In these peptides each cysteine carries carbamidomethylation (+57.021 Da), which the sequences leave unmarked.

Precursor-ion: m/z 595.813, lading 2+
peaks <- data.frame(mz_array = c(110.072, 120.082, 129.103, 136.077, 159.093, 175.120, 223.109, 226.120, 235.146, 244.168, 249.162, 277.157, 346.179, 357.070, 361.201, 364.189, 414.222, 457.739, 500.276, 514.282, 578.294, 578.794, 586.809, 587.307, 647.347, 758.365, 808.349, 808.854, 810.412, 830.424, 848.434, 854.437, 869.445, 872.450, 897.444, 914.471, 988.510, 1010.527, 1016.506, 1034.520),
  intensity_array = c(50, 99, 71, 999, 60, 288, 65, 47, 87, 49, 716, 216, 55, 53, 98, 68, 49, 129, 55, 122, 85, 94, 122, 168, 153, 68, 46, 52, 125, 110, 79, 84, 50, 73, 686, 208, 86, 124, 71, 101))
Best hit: YLSYFRWR
Posterior probability: 0.99
Explained intensity: 81%
Fragment matches:
mz,ion
120.08,imm F
136.08,imm Y
159.09,imm W
175.12,y1
249.16,a2
277.16,b2
346.18,b3-H2O
361.20,y2
364.19,b3
414.22,y5++
457.74,y6++
500.28,y3-NH3
514.28,y7++
586.81,parent-H2O++
587.31,parent-H2O++ M+1
647.35,y4-NH3
810.41,y5-NH3
830.42,b6
897.44,y6-NH3
914.47,y6
988.51,a7
1010.53,y7-NH3
1016.51,b7

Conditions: Organism(s): Homo sapiens. Digest: trypsin. Dissociation method: HCD.